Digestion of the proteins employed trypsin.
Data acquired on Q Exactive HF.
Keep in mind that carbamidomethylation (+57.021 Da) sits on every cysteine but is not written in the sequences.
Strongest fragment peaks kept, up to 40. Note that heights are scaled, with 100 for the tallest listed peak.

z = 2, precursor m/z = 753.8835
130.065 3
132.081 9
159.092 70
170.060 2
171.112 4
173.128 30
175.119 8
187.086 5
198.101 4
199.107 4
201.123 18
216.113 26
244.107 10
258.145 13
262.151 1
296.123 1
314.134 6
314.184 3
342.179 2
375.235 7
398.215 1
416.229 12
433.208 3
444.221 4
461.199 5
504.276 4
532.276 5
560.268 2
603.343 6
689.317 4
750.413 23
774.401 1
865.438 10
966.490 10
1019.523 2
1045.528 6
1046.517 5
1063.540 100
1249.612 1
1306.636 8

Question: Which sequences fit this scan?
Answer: SLGWPTDFVELSR (99%)

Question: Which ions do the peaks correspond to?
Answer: W immonium 159.092; internal LG 171.112; a2 173.128; y1 175.119; internal PT 199.107; b2 201.123; internal GW-CO 216.113; internal GW 244.107; b3 258.145; y2 262.151; internal PTD-H2O 296.123; internal PTD 314.134; y3 375.235; a4 416.229; b4 444.221; internal PTDF 461.199; y4 504.276; y9(2+) 532.276; internal PTDFV 560.268; y5 603.343; internal PTDFVE 689.317; y6 750.413; y7 865.438; y8 966.490; y9-H2O 1045.528; y9-NH3 1046.517; y9 1063.540; y10 1249.612; y11 1306.636

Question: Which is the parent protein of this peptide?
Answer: Phasin domain-containing protein (HYPDE_24398, N0B943, Hyphomicrobium denitrificans), residues 96 to 108.

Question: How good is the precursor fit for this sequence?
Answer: The calculated m/z comes out at 753.8830, for an error of +0.7 ppm.